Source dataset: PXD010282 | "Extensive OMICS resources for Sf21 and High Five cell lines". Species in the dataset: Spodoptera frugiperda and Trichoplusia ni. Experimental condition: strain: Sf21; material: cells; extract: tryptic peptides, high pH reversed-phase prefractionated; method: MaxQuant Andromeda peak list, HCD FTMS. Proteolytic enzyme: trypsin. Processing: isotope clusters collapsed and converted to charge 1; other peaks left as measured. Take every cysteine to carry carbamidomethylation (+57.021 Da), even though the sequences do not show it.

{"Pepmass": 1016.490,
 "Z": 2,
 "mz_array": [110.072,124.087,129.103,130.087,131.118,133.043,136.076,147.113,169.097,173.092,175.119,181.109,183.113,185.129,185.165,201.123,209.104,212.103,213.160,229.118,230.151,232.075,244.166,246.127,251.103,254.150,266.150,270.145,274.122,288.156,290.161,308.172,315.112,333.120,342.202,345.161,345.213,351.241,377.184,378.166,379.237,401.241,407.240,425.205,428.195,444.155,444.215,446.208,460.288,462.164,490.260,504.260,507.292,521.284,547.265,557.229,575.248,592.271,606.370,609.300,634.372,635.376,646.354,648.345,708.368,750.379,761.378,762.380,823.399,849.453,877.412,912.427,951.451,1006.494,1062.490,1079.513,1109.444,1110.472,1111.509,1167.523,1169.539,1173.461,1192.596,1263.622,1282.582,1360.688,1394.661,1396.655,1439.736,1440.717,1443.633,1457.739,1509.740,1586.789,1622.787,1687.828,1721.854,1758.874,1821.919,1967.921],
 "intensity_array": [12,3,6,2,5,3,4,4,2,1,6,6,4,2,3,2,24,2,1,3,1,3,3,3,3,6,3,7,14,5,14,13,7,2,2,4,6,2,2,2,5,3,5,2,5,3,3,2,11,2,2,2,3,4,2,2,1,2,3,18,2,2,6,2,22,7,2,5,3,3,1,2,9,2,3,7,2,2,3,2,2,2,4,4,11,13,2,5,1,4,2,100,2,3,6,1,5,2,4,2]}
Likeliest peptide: LVNYVCGSNIYTTGEDVK
Estimated probability: 90%
Modified residues: only the fixed ones
Formula: C88H138N22O31S
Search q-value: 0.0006
Taxon: Spodoptera frugiperda
Observed mass: 2030.965 Da
Residues the ladder does not order: L1-V2, N3-Y4, C6-I10, Y11-T13, G14-V17
Identified fragments:
mz,ion
951.45,y17-NH3++
129.10,y1-H2O
147.11,y1
136.08,imm. Y
185.17,a2
133.04,imm. C(cam)
912.43,y8
490.26,b4
130.09,y1-NH3
547.27,y5
504.26,y9-H2O++
1443.63,y13
213.16,b2